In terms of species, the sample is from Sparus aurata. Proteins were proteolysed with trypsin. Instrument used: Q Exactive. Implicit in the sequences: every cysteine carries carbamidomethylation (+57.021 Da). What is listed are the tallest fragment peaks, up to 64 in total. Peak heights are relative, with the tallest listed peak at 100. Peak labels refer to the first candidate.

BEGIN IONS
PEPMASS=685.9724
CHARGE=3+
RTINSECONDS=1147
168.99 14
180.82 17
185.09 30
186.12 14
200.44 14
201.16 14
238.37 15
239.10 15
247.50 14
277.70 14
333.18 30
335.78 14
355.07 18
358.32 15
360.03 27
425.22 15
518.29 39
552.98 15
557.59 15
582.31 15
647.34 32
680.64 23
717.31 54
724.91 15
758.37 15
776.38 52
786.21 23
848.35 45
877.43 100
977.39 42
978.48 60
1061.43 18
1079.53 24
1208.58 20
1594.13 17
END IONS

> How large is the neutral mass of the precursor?
2054.895 Da. Working: subtract the proton mass 1.00728 from the m/z, then multiply by 3.

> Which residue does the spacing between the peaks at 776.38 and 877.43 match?
Difference 101.05, in line with threonine (T) (residue mass 101.05).

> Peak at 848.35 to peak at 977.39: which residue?
Between the peaks lies a gap of 129.04, matching glutamate (E), for which the residue mass is 129.04.

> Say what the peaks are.
333.18  y3
518.29  y5
647.34  y6
776.38  y7
877.43  y8
978.48  y9
1079.53  y10
717.31  b6
848.35  b7
977.39  b8
758.37  y7-H2O
186.12  int(GK)

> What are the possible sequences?
1) KSENEEMETTTEEGKGEK, firm, 99%

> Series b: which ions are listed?
b6, b7 and b8.

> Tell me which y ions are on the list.
y3, y5, y6, y7, y8, y9 and y10.

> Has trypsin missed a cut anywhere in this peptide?
Yes, 2: after K1 and K15.